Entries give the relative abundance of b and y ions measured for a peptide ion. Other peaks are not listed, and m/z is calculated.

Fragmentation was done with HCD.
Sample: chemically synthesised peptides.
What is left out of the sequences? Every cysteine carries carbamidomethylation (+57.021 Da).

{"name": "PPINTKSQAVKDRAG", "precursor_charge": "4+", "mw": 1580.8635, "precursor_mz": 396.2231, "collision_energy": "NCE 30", "mass_to_charge": [273.653, 303.178, 308.197, 326.195, 418.204, 422.240, 425.565, 433.740, 463.260, 466.251, 495.611, 530.299, 546.299, 580.823, 637.844, 645.368, 694.386, 716.405, 844.464, 931.496], "relInt": [6, 22, 8, 8, 48, 12, 9, 10, 14, 50, 84, 26, 71, 21, 100, 24, 39, 21, 6, 25], "ann": ["y5^2", "y3", "b3", "b6^2", "y4", "b4", "y12^3", "b8^2", "y13^3", "y9^2", "y14^3", "y10^2", "y5", "y11^2", "y12^2", "y6", "y13^2", "y7", "y8", "y9"]}

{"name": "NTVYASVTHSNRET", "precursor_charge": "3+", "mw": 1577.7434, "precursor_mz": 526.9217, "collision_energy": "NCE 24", "mass_to_charge": [120.066, 216.098, 315.166, 372.175, 422.699, 472.233, 478.230, 515.749, 551.268, 606.284, 632.799, 682.334, 732.857, 743.343, 844.391, 1101.528], "relInt": [1, 23, 7, 2, 3, 2, 1, 12, 26, 4, 100, 68, 4, 4, 4, 1], "ann": ["y1", "b2", "b3", "y6^2", "y7^2", "y8^2", "b4", "y9^2", "y10^2", "y5", "y11^2", "y12^2", "y13^2", "y6", "y7", "y10"]}

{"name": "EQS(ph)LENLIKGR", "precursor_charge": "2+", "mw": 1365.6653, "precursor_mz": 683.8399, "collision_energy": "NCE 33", "mass_to_charge": [175.119, 232.140, 258.108, 350.727, 360.235, 415.248, 471.790, 473.319, 586.404, 700.446, 829.489, 942.573, 1109.571], "relInt": [14, 74, 10, 6, 83, 6, 8, 60, 30, 100, 91, 32, 6], "ann": ["y1", "y2", "b2", "y6^2", "y3", "y7^2", "y8^2", "y4", "y5", "y6", "y7", "y8", "y9"]}

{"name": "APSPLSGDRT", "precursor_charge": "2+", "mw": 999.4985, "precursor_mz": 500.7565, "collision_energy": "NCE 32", "mass_to_charge": [169.097, 256.129, 276.167, 324.669, 353.182, 373.196, 391.194, 416.712, 448.215, 465.238, 466.266, 535.247, 648.331, 745.384, 832.416, 929.469], "relInt": [40, 27, 9, 1, 2, 100, 1, 17, 15, 32, 1, 61, 25, 86, 59, 4], "ann": ["b2", "b3", "y2", "y6^2", "b4", "y7^2", "y3", "y8^2", "y4", "y9^2", "b5", "y5", "y6", "y7", "y8", "y9"]}

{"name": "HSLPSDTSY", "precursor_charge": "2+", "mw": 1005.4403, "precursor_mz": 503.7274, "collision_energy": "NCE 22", "mass_to_charge": [182.081, 225.098, 269.113, 319.151, 338.182, 369.674, 370.161, 413.190, 522.267, 637.294, 669.273, 738.342, 825.374], "relInt": [100, 4, 64, 3, 12, 11, 5, 3, 6, 25, 7, 60, 84], "ann": ["y1", "b2", "y2", "b6^2", "b3", "b7^2", "y3", "b8^2", "b5", "b6", "y6", "b7", "b8"]}

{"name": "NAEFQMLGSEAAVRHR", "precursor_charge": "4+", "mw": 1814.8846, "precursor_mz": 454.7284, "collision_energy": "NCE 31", "mass_to_charge": [175.119, 186.087, 312.178, 315.130, 355.214, 419.736, 462.198, 463.252, 491.762, 548.305, 590.257, 613.825, 721.297], "relInt": [10, 9, 3, 10, 7, 4, 5, 8, 100, 30, 5, 9, 3], "ann": ["y1", "b2", "y2", "b3", "y6^2", "y7^2", "b4", "y8^2", "y9^2", "y10^2", "b5", "y11^2", "b6"]}

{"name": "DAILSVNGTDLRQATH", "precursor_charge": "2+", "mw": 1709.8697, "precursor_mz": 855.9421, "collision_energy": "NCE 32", "mass_to_charge": [156.077, 187.071, 257.124, 300.155, 413.239, 500.271, 556.776, 606.310, 612.321, 649.826, 706.368, 725.405, 840.432, 941.480, 998.501, 1112.544, 1211.613, 1298.645, 1411.729], "relInt": [100, 27, 21, 92, 20, 9, 11, 9, 10, 24, 30, 35, 9, 9, 31, 61, 25, 43, 8], "ann": ["y1", "b2", "y2", "b3", "b4", "b5", "y10^2", "y11^2", "y5", "y12^2", "y13^2", "y6", "y7", "y8", "y9", "y10", "y11", "y12", "y13"]}

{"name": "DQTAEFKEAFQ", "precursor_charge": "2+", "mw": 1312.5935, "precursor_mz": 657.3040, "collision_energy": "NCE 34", "mass_to_charge": [147.076, 244.093, 294.145, 345.140, 416.178, 475.217, 545.220, 622.320, 692.289, 769.388, 820.384, 898.430, 949.426, 969.468, 1020.463, 1070.515, 1167.532], "relInt": [14, 100, 6, 24, 6, 2, 8, 11, 5, 9, 2, 5, 9, 5, 16, 5, 2], "ann": ["y1", "b2", "y2", "b3", "b4", "b8^2", "b5", "y5", "b6", "y6", "b7", "y7", "b8", "y8", "b9", "y9", "b10"]}

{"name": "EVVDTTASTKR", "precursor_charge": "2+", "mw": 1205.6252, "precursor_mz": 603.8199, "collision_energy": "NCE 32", "mass_to_charge": [175.119, 229.118, 303.214, 328.187, 332.193, 382.717, 404.262, 440.230, 443.214, 489.764, 491.294, 539.299, 544.261, 562.331, 663.378, 764.426, 879.453, 978.521], "relInt": [11, 53, 3, 5, 2, 15, 4, 18, 3, 39, 19, 6, 2, 32, 45, 50, 100, 80], "ann": ["y1", "b2", "y2", "b3", "y6^2", "y7^2", "y3", "y8^2", "b4", "y9^2", "y4", "y10^2", "b5", "y5", "y6", "y7", "y8", "y9"]}

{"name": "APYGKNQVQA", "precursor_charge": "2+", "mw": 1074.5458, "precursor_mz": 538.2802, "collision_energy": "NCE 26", "mass_to_charge": [169.097, 218.114, 317.182, 332.160, 380.193, 389.182, 429.727, 454.235, 493.756, 502.762, 517.277, 559.283, 631.320, 687.378, 744.400, 759.378, 858.447, 907.463, 1004.516], "relInt": [27, 36, 4, 9, 11, 3, 13, 11, 42, 100, 4, 1, 2, 3, 29, 16, 53, 43, 3], "ann": ["b2", "y2", "y3", "b3", "b7^2", "b4", "b8^2", "y8^2", "b9^2", "y9^2", "b5", "y5", "b6", "y6", "y7", "b7", "b8", "y8", "y9"]}